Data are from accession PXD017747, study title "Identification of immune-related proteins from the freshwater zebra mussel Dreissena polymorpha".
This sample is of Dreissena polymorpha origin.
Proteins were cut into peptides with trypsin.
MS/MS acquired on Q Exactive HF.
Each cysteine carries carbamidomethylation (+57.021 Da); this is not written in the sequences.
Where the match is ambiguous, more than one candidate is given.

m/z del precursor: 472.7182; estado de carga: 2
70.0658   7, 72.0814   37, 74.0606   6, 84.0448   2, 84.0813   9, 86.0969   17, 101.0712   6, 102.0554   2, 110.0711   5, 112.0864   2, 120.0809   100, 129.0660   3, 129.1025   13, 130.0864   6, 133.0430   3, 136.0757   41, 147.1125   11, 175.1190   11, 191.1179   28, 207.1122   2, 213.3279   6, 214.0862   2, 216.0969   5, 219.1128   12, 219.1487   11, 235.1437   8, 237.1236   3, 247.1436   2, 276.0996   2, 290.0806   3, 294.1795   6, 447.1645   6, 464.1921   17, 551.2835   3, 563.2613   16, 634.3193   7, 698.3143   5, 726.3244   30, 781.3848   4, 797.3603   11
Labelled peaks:
* 175.1190 = y1 +R
* 464.1921 = y3 +CE
* 563.2613 = y4 +V
* 726.3244 = y5 +Y
* 797.3603 = y6 +A
* 219.1128 = b2 +FA
* 447.1645 = y3-NH3
* 191.1179 = a2
* 290.0806 = int CE
* 72.0814 = Imm-V
* 84.0448 = Imm-E-H2O
* 102.0554 = Imm-E
* 112.0864 = Imm-R-NH3
* 120.0809 = Imm-F
* 133.0430 = Imm-C(cam)
* 136.0757 = Imm-Y
Proposed peptide: FAYVCER
Estimated confidence: 99%
Calculated mass: 943.4222 Da | Intensity explained: 69% | Backbone bonds with an ion: 5 of 6